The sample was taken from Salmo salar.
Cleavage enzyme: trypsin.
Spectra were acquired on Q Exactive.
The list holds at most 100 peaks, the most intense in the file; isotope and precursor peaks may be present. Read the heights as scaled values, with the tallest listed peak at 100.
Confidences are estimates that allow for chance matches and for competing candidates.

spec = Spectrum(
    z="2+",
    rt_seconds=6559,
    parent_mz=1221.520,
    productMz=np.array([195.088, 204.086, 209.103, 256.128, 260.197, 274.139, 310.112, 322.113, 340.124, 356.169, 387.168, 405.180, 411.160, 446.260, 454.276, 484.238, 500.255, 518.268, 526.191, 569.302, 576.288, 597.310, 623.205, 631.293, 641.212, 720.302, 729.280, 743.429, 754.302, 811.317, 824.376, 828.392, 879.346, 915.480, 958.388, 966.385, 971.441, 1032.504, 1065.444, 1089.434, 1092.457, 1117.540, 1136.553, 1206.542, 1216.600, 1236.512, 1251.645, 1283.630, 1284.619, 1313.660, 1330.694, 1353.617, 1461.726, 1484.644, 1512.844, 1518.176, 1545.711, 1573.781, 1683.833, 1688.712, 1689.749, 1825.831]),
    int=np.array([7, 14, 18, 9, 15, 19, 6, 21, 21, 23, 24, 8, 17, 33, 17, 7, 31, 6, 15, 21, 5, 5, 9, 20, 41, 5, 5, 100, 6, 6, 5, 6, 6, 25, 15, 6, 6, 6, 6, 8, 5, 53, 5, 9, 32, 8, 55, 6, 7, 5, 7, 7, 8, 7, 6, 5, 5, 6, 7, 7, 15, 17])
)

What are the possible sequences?
SDHADDIGFMFGSC(cam)FWN(deam)GHIK
Confidence: confident, 99%

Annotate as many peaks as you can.
260.197 y2+ +IK, 454.276 y4+ +GH, 569.302 y5+ +N(deam), 1206.542 y10+, 1353.617 y11+ +F, 1484.644 y12+ +M, 1688.712 y14+ +GF, 340.124 b3+ +SDH, 411.160 b4+ +A, 526.191 b5+ +D, 641.212 b6+ +D, 754.302 b7+ +I, 811.317 b8+ +G, 958.388 b9+ +F, 1089.434 b10+ +M, 1236.512 b11+ +F, 322.113 b3-H2O+, 623.205 b6-H2O+, 310.112 internal-N(deam)GH

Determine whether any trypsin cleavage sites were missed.
None were missed.

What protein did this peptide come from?
Carboxylic ester hydrolase (ces3, A0A1S3KM69), residues 463 to 483; it is shared, with other genes numbering 1.